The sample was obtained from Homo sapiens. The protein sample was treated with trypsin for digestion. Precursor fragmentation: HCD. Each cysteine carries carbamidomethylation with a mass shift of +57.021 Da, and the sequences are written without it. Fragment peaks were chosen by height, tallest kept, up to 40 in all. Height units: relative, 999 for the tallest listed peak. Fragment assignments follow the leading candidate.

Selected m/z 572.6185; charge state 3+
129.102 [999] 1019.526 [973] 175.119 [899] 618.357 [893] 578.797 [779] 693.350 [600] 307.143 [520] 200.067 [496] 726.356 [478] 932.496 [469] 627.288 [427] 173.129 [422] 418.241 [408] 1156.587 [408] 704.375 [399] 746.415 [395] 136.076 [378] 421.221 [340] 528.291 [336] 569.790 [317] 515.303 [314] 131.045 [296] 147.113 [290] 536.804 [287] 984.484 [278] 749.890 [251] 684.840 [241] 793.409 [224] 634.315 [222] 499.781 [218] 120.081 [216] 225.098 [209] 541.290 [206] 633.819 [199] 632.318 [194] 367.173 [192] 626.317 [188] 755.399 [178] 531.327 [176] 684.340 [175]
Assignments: y8 = 1019.526; y1 = 175.119; y5 = 618.357; y9^2 = 578.797; y11^2 = 693.350; b2-18 = 200.067; y7 = 932.496; y3 = 418.241; y9 = 1156.587; y6 = 746.415; y9-18^2 = 569.790; b1 = 131.045; y12^2 = 749.890; y11-17^2 = 684.840; y13^2 = 793.409; y10-17^2 = 634.315; internal-HS = 225.098; y10-18^2 = 633.819; internal-TQH = 367.173; y4 = 531.327; y11-18^2 = 684.340
Suggested sequence: [Carbamyl]-SSLTQHSWQSLKDR (very strong)
Calculated monoisotopic mass: 1714.8387 Da; Explained intensity: 57%; Bond coverage: 11 of 13; Source protein: Telomeric repeat-binding factor 2-interacting protein 1 (TERF2IP, Q9NYB0); Residues: 170-183; Order taken from the database: T4-Q5, K12-D13